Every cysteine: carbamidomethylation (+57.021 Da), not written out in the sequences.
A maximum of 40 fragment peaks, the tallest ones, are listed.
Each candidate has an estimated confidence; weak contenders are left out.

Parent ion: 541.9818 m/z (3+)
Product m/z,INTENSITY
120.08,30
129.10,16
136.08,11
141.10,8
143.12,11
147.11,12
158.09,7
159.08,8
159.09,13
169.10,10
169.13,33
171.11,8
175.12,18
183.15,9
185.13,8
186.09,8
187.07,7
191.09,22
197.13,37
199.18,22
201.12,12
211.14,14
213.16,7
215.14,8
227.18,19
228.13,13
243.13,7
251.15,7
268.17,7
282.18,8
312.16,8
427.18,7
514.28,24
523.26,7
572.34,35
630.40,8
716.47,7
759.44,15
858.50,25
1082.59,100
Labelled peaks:
m/z 129.10: y(1)-H2O
m/z 143.12: a(2)
m/z 147.11: y(1)
m/z 171.11: b(2)
m/z 572.34: y(6)
Suggested sequence: LGVTVDPSAVLPAVGTK
How sure: toss-up
Could also be: none
Observed mass: 1622.924 Da

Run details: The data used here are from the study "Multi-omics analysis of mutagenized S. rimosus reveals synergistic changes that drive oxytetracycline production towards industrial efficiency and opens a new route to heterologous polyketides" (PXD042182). The material is from Streptomyces rimosus subsp. rimosus. Experimental condition: material: cells. Peptides were produced with trypsin as the protease. MS used: Q Exactive HF. Fragment peaks have been charge-reduced to 1+ wherever their charge could be determined.